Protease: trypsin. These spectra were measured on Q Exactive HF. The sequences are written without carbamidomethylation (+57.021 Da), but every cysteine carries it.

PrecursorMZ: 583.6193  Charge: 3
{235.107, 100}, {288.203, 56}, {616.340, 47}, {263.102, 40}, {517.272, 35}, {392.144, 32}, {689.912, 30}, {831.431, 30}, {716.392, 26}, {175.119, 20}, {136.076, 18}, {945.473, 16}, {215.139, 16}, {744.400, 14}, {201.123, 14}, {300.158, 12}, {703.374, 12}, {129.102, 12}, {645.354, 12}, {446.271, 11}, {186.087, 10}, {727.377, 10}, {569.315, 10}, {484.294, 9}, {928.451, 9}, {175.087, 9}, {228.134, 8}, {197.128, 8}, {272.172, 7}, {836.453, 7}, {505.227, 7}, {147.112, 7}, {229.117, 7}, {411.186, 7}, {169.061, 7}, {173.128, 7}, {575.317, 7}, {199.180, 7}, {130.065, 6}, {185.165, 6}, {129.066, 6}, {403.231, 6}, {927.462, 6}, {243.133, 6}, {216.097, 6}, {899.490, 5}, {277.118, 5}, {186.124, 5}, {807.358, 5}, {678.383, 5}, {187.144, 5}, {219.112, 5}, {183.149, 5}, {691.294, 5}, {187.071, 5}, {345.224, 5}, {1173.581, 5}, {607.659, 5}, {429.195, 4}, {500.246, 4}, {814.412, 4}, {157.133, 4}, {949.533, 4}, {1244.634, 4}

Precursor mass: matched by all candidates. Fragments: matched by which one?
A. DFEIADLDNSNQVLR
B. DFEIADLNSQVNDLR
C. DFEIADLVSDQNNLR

The peptide is DFEIADLNSQVNDLR (B). Ion matches (b and y): 10 for A, 13 for B and 9 for C.

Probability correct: 99%
Peak labels:
175.12 y_1+
187.07 AD internal
201.12 DL-CO internal
215.14 EI-CO internal
216.10 SQ internal
228.13 LN internal
229.12 DL internal
235.11 a_2+
243.13 EI internal
263.10 b_2+
277.12 FE internal
288.20 y_2+
300.16 y_5-NH3++
392.14 b_3+
403.23 y_3+
429.20 EIAD internal
500.25 y_4-NH3+
505.23 b_4+
517.27 y_4+
616.34 y_5+
691.29 b_6+
727.38 y_6-NH3+
744.40 y_6+
831.43 y_7+
927.46 y_8-H2O+
928.45 y_8-NH3+
945.47 y_8+
1173.58 y_10+